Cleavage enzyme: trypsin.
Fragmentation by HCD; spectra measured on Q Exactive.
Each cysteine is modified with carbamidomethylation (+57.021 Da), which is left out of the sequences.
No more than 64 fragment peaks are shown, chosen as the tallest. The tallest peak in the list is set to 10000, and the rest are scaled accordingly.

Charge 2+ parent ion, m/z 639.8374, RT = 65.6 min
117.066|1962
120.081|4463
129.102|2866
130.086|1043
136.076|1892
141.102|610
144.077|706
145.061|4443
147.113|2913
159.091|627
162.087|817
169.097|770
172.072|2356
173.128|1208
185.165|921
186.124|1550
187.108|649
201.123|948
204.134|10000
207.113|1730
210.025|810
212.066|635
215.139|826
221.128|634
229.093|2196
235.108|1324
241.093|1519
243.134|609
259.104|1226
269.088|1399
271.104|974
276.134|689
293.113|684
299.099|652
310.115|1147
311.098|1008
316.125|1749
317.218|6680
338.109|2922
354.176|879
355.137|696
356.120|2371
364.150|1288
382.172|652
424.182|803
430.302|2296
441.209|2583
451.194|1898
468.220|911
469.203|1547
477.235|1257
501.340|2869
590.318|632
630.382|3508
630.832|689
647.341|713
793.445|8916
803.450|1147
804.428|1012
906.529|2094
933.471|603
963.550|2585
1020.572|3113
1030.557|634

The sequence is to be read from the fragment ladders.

The neutral mass calculated from the precursor m/z 639.8374 and charge 2+ is 1277.660 Da.

The y series goes from the C-terminus, and its starting value is water plus a proton (19.018):
y1 147.113: +128.095 = K
y2 204.134: +57.021 = G
y3 317.218: +113.084 = L/I
y4 430.302: +113.084 = L/I
y5 501.340: +71.038 = A
y6 630.382: +129.042 = E
y7 793.445: +163.063 = Y
y8 906.529: +113.084 = L/I
y9 963.550: +57.021 = G
y10 1020.572: +57.022 = G
Subtract the last y ion from the whole peptide (MH+): 258.10 = perhaps E + E

The b-ion series, read from the N-terminus, with a start of 1.007 (one proton):
b2 145.061: +144.054 = possibly G + S (order not shown)
b3 259.104: +114.043 = N
b4 316.125: +57.021 = G

So far the sequence reads {144.054}NGGLYEALLGK, with masses in place of the unread parts. Mass does not tell L from I, so L stands for either.

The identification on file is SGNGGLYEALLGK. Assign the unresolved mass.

144.054 = SG (calculated 144.053)
Calculated mass 1277.662 Da; observed 1277.660 Da.

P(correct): 0.99
Peak identities: 204.134 y2 | 793.445 y7 | 317.218 y3 | 145.061 b2 | 630.382 y6 | 1020.572 y10 | 147.113 y1 | 501.340 y5 | 129.102 y1-H2O | 963.550 y9 | 356.120 b5-NH3 | 172.072 internal GN | 430.302 y4 | 229.093 internal GNG | 906.529 y8 | 117.066 a2 | 136.076 imm. Y | 316.125 b4 | 186.124 y2-H2O | 469.203 b6-NH3 | 241.093 b3-H2O | 364.150 internal YEA | 477.235 internal LYEA | 259.104 b3 | 130.086 y1-NH3 | 468.220 b6-H2O | 144.077 internal GN-CO | 355.137 b5-H2O | 630.832 prec-H2O^2+ | 293.113 internal YE | 299.099 b4-NH3 | 187.108 y2-NH3